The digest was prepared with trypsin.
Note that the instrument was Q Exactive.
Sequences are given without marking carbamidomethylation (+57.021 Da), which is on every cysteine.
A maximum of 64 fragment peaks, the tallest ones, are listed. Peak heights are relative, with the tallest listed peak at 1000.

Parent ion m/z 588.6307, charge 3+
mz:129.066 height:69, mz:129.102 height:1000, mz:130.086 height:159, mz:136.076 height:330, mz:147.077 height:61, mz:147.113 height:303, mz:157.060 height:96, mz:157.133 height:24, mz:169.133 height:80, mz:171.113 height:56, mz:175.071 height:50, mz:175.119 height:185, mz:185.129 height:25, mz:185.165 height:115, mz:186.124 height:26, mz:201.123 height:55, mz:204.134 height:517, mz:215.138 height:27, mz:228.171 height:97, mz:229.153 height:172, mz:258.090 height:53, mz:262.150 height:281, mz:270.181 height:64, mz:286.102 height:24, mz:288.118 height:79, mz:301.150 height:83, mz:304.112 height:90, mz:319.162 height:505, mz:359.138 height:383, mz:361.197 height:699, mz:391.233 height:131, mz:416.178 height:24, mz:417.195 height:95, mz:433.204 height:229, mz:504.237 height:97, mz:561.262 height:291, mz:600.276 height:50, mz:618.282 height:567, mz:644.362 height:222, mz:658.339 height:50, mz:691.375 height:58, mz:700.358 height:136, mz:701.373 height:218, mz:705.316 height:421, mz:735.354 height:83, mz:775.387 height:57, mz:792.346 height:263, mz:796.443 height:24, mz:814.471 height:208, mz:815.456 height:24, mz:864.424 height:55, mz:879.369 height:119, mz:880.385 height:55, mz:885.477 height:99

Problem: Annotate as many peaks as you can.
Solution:
147.11 → y(1)+
204.13 → y(2)+
319.16 → y(3)+
433.20 → y(4)+
504.24 → y(5)+
561.26 → y(6)+
618.28 → y(7)+
705.32 → y(8)+
792.35 → y(9)+
879.37 → y(10)+
228.17 → b(2)+
644.36 → b(6)+
814.47 → b(8)+
129.10 → y(1)-H2O+
130.09 → y(1)-NH3+
186.12 → y(2)-H2O+
301.15 → y(3)-H2O+
416.18 → y(4)-NH3+
129.07 → internal-GA
147.08 → internal-SS-CO
157.06 → internal-SS-H2O
171.11 → internal-LG
175.07 → internal-SS
215.14 → internal-LT
286.10 → internal-TSD-H2O
304.11 → internal-TSD
417.20 → internal-LTSD

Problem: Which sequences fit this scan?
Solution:
1. VKLTSDLGASSSGGANN[Deamidated]GK, 0.98

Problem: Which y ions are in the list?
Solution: y1, y2, y3, y4, y5, y6, y7, y8, y9 and y10.

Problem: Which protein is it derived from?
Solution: Pyrophosphate-energized vacuolar membrane proton pump 1 (AVP1, P31414), residues 37 to 55; number of other genes with the same peptide: 1.

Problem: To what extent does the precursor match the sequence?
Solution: We calculate m/z 588.6305, so the error is +0.3 ppm.

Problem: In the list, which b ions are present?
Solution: b2, b6 and b8.